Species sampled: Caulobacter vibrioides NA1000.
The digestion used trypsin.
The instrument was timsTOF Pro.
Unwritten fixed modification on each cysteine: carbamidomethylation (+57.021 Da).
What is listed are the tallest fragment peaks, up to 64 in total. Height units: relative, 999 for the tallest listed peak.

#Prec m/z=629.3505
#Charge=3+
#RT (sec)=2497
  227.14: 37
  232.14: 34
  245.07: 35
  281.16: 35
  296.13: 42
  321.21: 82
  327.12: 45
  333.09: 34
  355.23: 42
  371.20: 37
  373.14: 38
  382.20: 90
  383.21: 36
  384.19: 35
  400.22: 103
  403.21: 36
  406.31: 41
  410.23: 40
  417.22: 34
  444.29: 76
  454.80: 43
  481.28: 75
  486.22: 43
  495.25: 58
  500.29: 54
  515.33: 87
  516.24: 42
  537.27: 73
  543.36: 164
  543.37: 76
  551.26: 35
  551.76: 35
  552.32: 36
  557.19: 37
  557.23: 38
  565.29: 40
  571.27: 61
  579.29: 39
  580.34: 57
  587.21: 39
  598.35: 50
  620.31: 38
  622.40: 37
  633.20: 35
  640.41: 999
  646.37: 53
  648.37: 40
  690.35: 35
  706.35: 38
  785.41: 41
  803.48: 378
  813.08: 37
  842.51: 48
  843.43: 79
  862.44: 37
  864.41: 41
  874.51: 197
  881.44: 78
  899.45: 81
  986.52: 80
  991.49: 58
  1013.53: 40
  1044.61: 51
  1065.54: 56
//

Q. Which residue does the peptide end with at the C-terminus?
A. Arginine, written R.

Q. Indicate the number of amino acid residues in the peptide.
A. 18 amino acid residues.

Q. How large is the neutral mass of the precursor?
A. It comes to 1885.030 Da, via (m/z − 1.00728) × 3.

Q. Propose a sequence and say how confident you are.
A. AVQTVVDEGLAYPVLVGR
P(correct): 0.99

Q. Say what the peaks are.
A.
y4	444.29
y5	543.36
y6	640.41
y7	803.48
y8	874.51
y10	1044.61
b4	400.22
b6	598.35
b9	899.45
b3-H2O	281.16
b4-H2O	382.20
b5-H2O	481.28
b6-H2O	580.34
b9-H2O	881.44
b11-H2O	1065.54
int DE	245.07

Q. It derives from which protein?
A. NADP-dependent malic enzyme (CCNA_02704, A0A0H3CCV7), residues 457 to 474.

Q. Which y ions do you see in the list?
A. y4, y5, y6, y7, y8 and y10.

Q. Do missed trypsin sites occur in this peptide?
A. No missed sites.